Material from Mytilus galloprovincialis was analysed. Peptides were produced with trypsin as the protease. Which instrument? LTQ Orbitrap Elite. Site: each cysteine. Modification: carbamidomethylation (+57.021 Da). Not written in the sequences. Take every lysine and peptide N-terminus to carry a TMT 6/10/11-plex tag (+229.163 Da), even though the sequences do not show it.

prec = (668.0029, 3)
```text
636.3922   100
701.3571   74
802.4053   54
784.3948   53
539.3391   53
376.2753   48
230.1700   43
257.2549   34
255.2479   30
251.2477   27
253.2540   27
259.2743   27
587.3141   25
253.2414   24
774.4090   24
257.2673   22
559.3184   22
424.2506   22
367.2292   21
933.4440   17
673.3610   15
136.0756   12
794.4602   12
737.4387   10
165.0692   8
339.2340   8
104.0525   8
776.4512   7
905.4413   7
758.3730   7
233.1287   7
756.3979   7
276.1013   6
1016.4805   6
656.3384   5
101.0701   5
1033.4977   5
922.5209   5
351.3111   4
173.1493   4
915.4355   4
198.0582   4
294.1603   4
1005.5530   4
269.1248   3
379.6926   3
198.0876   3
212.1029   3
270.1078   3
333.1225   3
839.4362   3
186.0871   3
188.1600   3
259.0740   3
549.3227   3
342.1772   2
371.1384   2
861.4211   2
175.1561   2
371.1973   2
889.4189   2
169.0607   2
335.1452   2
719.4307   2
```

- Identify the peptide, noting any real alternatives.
  HGYNTMM(+15.99)QGTPYK, confident, 99%

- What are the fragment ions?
  imm Q 101.0701
imm M 104.0525
imm Y 136.0756
internal QG 186.0871
whole tag 230.1700
internal M(+15.99)Q 276.1013
b(3)^2 294.1603
internal M(+15.99)QG 333.1225
a(1) 339.2340
b(4)-18^2 342.1772
b(1) 367.2292
y(1) 376.2753
b(2) 424.2506
y(2) 539.3391
a(3) 559.3184
b(3) 587.3141
y(3) 636.3922
a(4) 673.3610
b(4) 701.3571
y(4)-18 719.4307
y(4) 737.4387
a(5) 774.4090
y(5)-18 776.4512
b(5)-18 784.3948
y(5) 794.4602
b(5) 802.4053
b(6)-18 915.4355
y(6) 922.5209
b(6) 933.4440
y(7)-64 1005.5530
b(7)-64 1016.4805

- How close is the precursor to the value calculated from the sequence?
  m/z calculated: 668.0024. Resulting error: +0.7 ppm.

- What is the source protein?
  Vitellogenin domain-containing protein (MGAL_10B076141, A0A8B6HLJ4), residues 204 to 216 (other genes whose proteins hold it: 1).

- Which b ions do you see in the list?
  b1, b2, b3, b4, b5 and b6.

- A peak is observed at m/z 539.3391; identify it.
  m/z 539.3391 is assigned as y(2), that is, the last 2 residues (YK), charge 1+.